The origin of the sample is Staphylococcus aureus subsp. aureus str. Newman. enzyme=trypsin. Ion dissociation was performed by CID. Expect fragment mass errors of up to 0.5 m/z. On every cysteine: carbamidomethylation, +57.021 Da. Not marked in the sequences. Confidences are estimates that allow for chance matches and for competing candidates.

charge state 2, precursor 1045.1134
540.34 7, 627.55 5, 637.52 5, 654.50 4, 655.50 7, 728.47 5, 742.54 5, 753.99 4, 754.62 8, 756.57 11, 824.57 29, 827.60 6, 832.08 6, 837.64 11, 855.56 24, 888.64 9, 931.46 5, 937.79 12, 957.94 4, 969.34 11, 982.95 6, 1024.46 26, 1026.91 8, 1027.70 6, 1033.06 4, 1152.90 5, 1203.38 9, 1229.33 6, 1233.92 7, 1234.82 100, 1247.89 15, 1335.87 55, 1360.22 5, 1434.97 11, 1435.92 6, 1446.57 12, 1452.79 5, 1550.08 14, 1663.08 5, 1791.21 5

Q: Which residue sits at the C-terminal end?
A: R (arginine).

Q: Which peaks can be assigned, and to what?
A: 540.34 -> b5, 627.55 -> a6, 654.50 -> y6, 655.50 -> b6, 754.62 -> b7, 824.57 -> y8, 827.60 -> a8, 832.08 -> y16^2, 837.64 -> b8-H2O, 855.56 -> b8, 888.64 -> y17^2, 937.79 -> y9, 1024.46 -> y10, 1152.90 -> b11, 1234.82 -> y12, 1247.89 -> b12-H2O, 1335.87 -> y13, 1434.97 -> y14, 1550.08 -> y15, 1663.08 -> y16, 1791.21 -> b17

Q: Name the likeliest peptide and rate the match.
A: {"DVVLLDVTPLSLGIEILGGR[Label:13C(6)15N(4)]": "99%"}

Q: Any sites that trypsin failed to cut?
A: There are none.